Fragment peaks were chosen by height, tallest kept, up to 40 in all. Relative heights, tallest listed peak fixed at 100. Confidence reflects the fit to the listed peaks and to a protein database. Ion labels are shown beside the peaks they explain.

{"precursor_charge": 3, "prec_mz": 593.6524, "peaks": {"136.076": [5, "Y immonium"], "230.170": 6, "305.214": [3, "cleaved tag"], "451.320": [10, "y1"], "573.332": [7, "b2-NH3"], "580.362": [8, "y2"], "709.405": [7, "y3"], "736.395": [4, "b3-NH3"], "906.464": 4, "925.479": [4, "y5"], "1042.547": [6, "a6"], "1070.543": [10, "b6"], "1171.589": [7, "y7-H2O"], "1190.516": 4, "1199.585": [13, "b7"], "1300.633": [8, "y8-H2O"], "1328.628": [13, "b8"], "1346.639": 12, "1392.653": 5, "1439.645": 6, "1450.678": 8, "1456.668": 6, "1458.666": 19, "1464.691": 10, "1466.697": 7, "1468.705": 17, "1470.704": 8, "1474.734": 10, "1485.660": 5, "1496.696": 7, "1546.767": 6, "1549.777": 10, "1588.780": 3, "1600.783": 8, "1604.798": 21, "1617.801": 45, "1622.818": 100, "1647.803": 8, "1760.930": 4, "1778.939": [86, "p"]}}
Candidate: (tmtpro)-REYTSEEEK(tmtpro)
Reliability: almost certain, 99%
Alternative assignments: none in contention
Mods: a TMTpro tag on the N-terminus and a TMTpro tag on K9
Calculated monoisotopic mass: 1777.9343 Da
Error: +0.6 ppm
Intensity explained: 36%
Bonds covered: 4 of 8
From protein: Titin (TTN, A0A9F5I8Y1)
Protein positions: 31187-31195
Measured neutral mass: 1777.935 Da

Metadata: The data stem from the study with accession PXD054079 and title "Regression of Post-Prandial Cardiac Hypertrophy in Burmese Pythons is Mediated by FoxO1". Sample from Python bivittatus. Experimental condition: material: heart ventricle tissue; mixed: pooled feeding timepoints (TMT multiplex). Protease: trypsin. Measured on Q Exactive HF-X. Processing: isotope clusters collapsed and converted to charge 1; other peaks left as measured.